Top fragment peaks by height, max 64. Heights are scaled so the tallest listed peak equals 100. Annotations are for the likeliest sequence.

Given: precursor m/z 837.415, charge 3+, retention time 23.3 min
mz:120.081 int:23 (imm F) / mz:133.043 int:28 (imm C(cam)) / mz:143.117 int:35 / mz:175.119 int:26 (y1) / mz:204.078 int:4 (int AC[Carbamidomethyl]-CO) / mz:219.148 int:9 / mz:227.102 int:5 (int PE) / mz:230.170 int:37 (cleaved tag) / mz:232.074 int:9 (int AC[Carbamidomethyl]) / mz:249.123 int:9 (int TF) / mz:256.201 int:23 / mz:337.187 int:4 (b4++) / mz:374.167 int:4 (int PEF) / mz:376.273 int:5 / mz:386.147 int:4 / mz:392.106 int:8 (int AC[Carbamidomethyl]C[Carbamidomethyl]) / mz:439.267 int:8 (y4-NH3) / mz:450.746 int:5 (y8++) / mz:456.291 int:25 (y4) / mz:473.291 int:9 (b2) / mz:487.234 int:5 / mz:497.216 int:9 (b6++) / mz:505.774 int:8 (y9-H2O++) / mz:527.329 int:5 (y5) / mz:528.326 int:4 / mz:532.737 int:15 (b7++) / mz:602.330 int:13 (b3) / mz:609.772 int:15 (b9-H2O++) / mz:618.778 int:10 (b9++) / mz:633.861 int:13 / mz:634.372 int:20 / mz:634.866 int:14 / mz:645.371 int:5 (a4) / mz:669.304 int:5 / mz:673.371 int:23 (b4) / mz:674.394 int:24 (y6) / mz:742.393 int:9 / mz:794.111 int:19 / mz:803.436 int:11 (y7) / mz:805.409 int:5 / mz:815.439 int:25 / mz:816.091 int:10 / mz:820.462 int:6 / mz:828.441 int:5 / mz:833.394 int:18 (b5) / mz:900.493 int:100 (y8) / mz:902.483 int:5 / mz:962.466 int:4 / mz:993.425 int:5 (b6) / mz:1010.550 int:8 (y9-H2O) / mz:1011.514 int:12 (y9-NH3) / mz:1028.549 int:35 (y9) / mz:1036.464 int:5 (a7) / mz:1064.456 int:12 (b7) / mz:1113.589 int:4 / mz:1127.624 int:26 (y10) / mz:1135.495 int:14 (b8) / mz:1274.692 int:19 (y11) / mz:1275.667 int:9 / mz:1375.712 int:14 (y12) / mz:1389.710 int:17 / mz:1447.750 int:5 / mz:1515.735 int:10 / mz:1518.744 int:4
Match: K[TMT6plex]DEAC[Carbamidomethyl]C[Carbamidomethyl]AATFVQPEFAPLAR (98%)
PTMs: a TMT 6/10/11-plex tag on K1, carbamidomethylation on C5 and carbamidomethylation on C6; Share of listed intensity explained: 69%; Cleavages seen: 16 of 19; Source protein: TonB-dependent receptor (D0Y83_00785, A0A222ERQ0); Residues: 264-283; Observed mass: 2509.223 Da; Order not fixed by the main ion series: K1-D2, P17-A19

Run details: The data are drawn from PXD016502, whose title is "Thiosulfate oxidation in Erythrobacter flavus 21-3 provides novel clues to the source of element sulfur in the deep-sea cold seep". The sample under study is from Qipengyuania flava. Digest: trypsin. Instrument and fragmentation method: Q Exactive Plus, HCD.